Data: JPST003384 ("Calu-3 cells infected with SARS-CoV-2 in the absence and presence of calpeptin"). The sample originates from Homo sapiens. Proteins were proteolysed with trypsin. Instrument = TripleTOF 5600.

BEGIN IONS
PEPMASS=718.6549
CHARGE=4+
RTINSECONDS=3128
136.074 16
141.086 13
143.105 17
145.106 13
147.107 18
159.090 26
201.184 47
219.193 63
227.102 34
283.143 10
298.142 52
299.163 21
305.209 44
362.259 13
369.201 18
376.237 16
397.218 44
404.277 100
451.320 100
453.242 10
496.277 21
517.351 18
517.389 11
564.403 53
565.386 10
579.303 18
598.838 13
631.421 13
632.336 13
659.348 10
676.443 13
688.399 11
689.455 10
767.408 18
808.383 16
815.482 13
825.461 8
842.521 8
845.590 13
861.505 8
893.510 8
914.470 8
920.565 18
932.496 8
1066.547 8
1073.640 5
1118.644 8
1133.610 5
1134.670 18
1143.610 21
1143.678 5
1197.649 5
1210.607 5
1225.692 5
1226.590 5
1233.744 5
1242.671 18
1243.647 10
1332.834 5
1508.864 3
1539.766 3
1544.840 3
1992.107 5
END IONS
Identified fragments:
mz,ion
298.142,internal PEA
404.277,b1
451.320,y1
496.277,internal PEAVV
564.403,y2
631.421,b3
815.482,y12²⁺
893.510,y14²⁺
920.565,y5
1134.670,y7
1143.610,b9
1233.744,y8
1242.671,b10
1332.834,y9
1539.766,b13
First choice: [iTRAQ8plex]-VLNGPEGDGVPEAVVTLNNQIK[iTRAQ8plex]
Certainty: 0.99
Mods: an iTRAQ 8-plex tag on the N-terminus and an iTRAQ 8-plex tag on K22; Chemical formula: C112[13C]14H211N33[15N]2O40; Bonds covered: 11 of 21; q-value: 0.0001; Neutral mass: 2870.590 Da; Stretches of unproven order: L2-N3, G4-D8, P11-A13, T16-L17, N18-Q20